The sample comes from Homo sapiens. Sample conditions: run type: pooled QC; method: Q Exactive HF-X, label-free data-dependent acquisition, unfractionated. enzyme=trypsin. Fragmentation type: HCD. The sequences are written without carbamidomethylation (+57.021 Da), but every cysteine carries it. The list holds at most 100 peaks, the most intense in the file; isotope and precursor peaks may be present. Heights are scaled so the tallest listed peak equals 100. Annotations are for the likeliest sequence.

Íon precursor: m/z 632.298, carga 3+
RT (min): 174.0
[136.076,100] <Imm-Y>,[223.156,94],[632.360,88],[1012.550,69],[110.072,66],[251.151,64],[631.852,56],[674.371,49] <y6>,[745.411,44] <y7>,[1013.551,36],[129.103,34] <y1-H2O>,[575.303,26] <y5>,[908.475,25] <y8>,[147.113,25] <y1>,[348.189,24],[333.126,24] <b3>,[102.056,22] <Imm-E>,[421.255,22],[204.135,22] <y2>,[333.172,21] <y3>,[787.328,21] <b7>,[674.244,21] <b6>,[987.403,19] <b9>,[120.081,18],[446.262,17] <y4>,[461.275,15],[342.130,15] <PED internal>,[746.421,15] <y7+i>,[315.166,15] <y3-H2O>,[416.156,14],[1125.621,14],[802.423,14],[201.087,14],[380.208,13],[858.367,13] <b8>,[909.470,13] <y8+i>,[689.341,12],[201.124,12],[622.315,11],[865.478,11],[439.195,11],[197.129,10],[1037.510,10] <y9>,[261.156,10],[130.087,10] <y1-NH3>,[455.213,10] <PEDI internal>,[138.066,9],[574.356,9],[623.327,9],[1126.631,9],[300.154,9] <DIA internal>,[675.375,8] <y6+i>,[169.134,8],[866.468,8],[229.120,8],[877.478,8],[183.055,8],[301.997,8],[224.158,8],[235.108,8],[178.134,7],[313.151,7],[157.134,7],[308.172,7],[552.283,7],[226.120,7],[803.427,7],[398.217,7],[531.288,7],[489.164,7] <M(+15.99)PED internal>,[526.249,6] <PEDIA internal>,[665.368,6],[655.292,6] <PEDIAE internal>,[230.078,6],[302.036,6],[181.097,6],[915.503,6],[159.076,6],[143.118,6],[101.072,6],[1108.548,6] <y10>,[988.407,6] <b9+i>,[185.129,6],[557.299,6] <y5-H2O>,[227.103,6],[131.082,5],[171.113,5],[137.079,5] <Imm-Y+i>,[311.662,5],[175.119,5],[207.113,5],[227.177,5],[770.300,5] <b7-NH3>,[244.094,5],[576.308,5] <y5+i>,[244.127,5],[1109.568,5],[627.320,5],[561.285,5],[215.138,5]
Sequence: NAM(+15.99)PEDIAEYAVEIEGK 99%
Matched intensity: 39%; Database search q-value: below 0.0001; Protein: Titin (TTN, Q8WZ42); Organism: Homo sapiens